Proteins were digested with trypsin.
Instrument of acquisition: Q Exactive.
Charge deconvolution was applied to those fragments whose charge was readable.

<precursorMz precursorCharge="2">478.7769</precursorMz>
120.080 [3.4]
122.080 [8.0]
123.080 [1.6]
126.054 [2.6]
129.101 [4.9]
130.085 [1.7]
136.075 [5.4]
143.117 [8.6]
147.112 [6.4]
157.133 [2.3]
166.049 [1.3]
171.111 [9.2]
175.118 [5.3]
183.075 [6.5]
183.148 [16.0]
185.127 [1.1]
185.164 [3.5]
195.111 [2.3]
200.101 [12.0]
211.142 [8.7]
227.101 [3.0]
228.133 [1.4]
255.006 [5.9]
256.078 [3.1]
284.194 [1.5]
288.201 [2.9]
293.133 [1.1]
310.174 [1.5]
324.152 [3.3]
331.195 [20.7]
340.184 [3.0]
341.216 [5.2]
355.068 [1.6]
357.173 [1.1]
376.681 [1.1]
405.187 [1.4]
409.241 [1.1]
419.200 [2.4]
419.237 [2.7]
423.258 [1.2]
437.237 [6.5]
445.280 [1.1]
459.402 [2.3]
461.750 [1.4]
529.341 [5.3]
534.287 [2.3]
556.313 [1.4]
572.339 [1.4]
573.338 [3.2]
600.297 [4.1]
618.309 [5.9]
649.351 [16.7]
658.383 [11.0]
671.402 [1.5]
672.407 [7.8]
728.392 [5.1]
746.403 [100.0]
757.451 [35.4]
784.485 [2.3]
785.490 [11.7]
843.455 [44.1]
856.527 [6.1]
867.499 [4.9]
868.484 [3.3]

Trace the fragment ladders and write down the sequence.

A neutral mass of 955.539 Da follows from the precursor at m/z 478.7769 with charge 2+.

We read the y series from the C-terminus, starting from water plus a proton (19.018):
y1 147.112: +128.094 = K
y2 310.174: +163.062 = Y
y3 423.258: +113.084 = L/I
y5 649.351: +226.093 = possibly E + P (order not shown)
y6 746.403: +97.052 = P
y7 843.455: +97.052 = P
Beyond the last y ion, up to the whole peptide (MH+): 113.09 = L/I

The b series goes from the N-terminus, and its starting value is a proton (1.007):
b2 211.142: +210.135 = possibly L/I + P (order not shown)
b? 534.287: +323.145 = possibly H + W (order not shown)
Mass difference, last b ion to MH+ minus H2O: 404.25 = an unassigned stretch

That gives LPP(226.093 Da)LYK; these steps do not settle the rest. I and L are not distinguished.

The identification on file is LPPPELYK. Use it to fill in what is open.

PE weighs 226.095, for the gap of 226.093.
Total: 955.538 Da calculated, 955.539 Da from the precursor.

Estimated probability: 99%
Peaks accounted for: 129.101 y(1)-H2O; 130.085 y(1)-NH3; 136.075 imm(Y); 147.112 y(1); 183.148 a(2); 195.111 PP internal; 211.142 b(2); 227.101 PE internal; 310.174 y(2); 324.152 PPE internal; 340.184 PEL internal; 423.258 y(3); 437.237 PPEL internal; 534.287 b(5); 600.297 PPELY internal; 649.351 y(5); 728.392 y(6)-H2O; 746.403 y(6); 843.455 y(7)